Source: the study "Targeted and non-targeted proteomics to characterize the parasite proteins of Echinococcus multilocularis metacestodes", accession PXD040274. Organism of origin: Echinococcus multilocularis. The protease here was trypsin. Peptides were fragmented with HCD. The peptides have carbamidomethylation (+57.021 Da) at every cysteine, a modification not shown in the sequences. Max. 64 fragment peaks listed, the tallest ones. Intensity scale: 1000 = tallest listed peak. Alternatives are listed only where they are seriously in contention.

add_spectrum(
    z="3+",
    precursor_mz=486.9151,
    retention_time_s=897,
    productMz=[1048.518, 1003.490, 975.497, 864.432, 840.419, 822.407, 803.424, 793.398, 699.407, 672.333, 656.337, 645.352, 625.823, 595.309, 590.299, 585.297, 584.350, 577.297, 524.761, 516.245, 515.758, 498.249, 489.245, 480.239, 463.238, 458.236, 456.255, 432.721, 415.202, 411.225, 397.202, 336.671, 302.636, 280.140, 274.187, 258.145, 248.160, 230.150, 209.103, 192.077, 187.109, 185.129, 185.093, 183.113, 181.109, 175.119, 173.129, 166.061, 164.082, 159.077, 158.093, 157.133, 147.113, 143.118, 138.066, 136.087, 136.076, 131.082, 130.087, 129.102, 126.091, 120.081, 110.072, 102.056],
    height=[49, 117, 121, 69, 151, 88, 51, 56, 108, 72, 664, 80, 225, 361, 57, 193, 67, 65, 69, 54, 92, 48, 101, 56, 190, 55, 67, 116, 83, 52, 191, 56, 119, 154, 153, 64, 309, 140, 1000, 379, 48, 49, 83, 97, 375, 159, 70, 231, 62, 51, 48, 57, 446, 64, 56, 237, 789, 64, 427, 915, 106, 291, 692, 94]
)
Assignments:
y1 147.113
y2 248.160
y3 411.225
y5 595.309
y10++ 590.299
y11++ 625.823
y12+++ 463.238
b2 209.103
b3 280.140
b8 864.432
b8++ 432.721
b10 1048.518
b10++ 524.761
y1-H2O 129.102
y1-NH3 130.087
y2-H2O 230.150
y5-H2O 577.297
b10-H2O++ 515.758
b10-NH3++ 516.245
a2 181.109
internal AI-CO 157.133
internal PS 185.093
internal AI 185.129
immonium E 102.056
immonium H 110.072
immonium Y 136.076
Proposed sequence: AHAAIREDPSYTK
Estimated confidence: firm, 99%
Chemical formula: C63H99N19O21
Monoisotopic mass: 1457.7263 Da
Error: -1.9 ppm
Explained intensity: 59%
Bond coverage: 7 of 12
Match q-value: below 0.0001
From protein: Large ribosomal subunit protein uL18 (EmuJ_000217700, A0A087W1E5)
Position in protein: 242-254
Organism: Echinococcus multilocularis
Order not shown by the fragments: A4-D8, P9-S10